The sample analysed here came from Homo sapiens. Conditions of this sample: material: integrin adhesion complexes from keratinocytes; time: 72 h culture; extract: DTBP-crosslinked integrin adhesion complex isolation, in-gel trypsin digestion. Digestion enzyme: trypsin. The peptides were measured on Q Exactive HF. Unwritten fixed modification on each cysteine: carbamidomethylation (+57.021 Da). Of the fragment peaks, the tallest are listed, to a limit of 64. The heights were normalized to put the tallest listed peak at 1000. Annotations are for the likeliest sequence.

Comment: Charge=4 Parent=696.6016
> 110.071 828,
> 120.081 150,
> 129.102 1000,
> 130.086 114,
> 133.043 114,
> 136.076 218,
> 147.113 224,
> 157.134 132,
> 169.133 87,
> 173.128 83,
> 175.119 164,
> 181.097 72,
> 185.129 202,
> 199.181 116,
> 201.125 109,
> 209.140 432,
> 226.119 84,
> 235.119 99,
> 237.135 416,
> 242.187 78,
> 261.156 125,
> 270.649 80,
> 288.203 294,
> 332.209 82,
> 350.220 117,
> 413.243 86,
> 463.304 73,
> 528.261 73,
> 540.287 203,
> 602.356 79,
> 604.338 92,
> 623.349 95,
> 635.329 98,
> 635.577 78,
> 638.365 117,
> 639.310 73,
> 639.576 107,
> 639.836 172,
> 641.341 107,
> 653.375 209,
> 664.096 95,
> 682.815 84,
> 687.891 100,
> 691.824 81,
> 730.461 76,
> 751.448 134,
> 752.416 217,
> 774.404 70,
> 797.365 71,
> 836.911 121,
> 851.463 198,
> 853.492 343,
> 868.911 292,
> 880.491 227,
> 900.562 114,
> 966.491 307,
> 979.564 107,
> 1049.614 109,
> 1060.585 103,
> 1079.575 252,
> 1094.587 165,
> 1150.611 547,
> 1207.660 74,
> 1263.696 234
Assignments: {"imm(H)": 110.071, "y1-H2O+": 129.102, "y1-NH3+": 130.086, "imm(C(cam))": 133.043, "imm(Y)": 136.076, "y1+": 147.113, "y2+": 261.156, "y5+": 602.356, "y22++++": 639.576, "y14++": 774.404, "b14-NH3++": 797.365, "y8+": 900.562, "y9+": 1060.585}
Candidate sequences:
1. MPHVQYIHTEASESLCGLKLEVNK	90%
Precursor error: -0.3 ppm; Intensity explained: 28%; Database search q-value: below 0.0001; Neutral mass: 2782.377 Da